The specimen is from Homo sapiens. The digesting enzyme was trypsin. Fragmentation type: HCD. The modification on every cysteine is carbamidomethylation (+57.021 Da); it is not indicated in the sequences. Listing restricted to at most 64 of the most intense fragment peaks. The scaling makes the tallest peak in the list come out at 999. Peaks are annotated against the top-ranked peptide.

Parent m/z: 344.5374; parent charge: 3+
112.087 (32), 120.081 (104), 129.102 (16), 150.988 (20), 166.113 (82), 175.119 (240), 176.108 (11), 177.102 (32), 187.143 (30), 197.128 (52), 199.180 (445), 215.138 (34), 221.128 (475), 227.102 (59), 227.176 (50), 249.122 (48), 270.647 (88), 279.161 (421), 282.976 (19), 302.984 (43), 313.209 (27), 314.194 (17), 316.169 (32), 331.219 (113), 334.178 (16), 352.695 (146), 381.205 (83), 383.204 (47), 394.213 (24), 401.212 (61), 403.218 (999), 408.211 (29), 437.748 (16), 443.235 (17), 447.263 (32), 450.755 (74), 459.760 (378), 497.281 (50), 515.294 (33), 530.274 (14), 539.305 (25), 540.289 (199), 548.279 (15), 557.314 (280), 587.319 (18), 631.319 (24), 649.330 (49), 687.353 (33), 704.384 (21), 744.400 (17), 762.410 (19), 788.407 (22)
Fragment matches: 175.119 (y1 +R) | 331.219 (y2 +R) | 166.113 (y2(2+)) | 557.314 (y4 +PE) | 279.161 (y4(2+)) | 704.384 (y5 +F) | 352.695 (y5(2+)) | 403.218 (y6(2+) +T) | 459.760 (y7(2+) +I) | 227.176 (b2 +LI) | 313.209 (y2-H2O) | 314.194 (y2-NH3) | 443.235 (y3-NH3) | 539.305 (y4-H2O) | 540.289 (y4-NH3) | 270.647 (y4-NH3(2+)) | 687.353 (y5-NH3) | 788.407 (y6-NH3) | 394.213 (y6-H2O(2+)) | 450.755 (y7-H2O(2+)) | 199.180 (a2) | 187.143 (internal IT-CO) | 197.128 (internal IT-H2O) | 215.138 (internal IT) | 221.128 (internal TF-CO) | 227.102 (internal PE) | 249.122 (internal TF) | 383.204 (internal PER) | 530.274 (internal FPER) | 112.087 (imm R-NH3) | 120.081 (imm F)
Ranking:
  LITFPERR | secure
Modifications: none | Elemental formula: C47H78N14O12 | Backbone bonds with an ion: 6 of 7 | Organism: Homo sapiens | Residues the ladder does not order: P5-E6